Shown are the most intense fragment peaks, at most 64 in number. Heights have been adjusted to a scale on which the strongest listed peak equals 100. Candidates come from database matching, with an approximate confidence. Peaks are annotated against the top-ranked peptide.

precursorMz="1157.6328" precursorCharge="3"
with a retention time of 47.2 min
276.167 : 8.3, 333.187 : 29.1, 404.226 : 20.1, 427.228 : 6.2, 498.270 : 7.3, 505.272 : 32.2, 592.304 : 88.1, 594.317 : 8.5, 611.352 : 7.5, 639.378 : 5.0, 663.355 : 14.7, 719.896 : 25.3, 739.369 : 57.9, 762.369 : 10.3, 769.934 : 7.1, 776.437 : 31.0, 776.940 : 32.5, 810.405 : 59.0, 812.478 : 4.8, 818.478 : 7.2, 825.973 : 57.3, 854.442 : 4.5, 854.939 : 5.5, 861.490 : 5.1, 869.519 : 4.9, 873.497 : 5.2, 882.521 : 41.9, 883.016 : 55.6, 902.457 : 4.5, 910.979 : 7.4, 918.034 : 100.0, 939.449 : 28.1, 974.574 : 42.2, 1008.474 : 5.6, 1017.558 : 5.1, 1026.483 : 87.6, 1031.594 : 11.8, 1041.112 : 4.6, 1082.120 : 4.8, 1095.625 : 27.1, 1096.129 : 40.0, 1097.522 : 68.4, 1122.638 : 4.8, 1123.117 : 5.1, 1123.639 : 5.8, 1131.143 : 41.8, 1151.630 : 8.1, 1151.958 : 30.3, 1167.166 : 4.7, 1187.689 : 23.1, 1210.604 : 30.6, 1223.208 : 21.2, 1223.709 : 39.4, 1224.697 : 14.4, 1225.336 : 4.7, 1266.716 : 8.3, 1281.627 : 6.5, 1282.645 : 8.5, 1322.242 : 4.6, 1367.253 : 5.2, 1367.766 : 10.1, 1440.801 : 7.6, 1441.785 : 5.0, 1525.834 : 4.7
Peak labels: 276.167 is y2, 333.187 is y3, 404.226 is y4, 505.272 is y5, 592.304 is y6, 739.369 is y7, 810.405 is y8, 939.449 is y9, 1026.483 is y10, 1097.522 is y11, 1210.604 is y12, 1281.627 is y13, 762.369 is y15^2, 854.442 is y17^2, 910.979 is y18^2, 663.355 is b13^2, 719.896 is b14^2, 776.437 is b15^2, 825.973 is b16^2, 882.521 is b17^2, 918.034 is b18^2, 974.574 is b19^2, 1031.594 is b20^2, 1095.625 is b21^2, 1131.143 is b22^2, 1187.689 is b23^2, 1223.208 is b24^2, 1266.716 is b25^2, 1008.474 is y10-18, 902.457 is y18-17^2, 498.270 is b10-17^2, 873.497 is b17-18^2, 1122.638 is b22-17^2, 1322.242 is b26-18^2, 1525.834 is b30-17^2, 1151.630 is precursor-18^3, 1151.958 is precursor-17^3, 427.228 is NAQL internal, 776.940 is b15^2 iso1, 854.939 is y17^2 iso1, 883.016 is b17^2 iso1, 1096.129 is b21^2 iso1, 1223.709 is b24^2 iso1
Proposed peptides:
1. GILVSGIEDKNAQLLVLAINQALASEAFSTAGTR - near certain
Formula: C152H256N42O50
Calculated mass: 3469.8780 Da
Precursor neutral mass: 3469.877 Da

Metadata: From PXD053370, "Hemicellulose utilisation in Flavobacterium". This sample is of Flavobacterium sp. F52 origin. The sample: strain: DSM2064 (UW101); material: whole cells; medium: minimal A medium with glucose. Proteolysis was carried out with trypsin. Mass spectrometer: Orbitrap Fusion.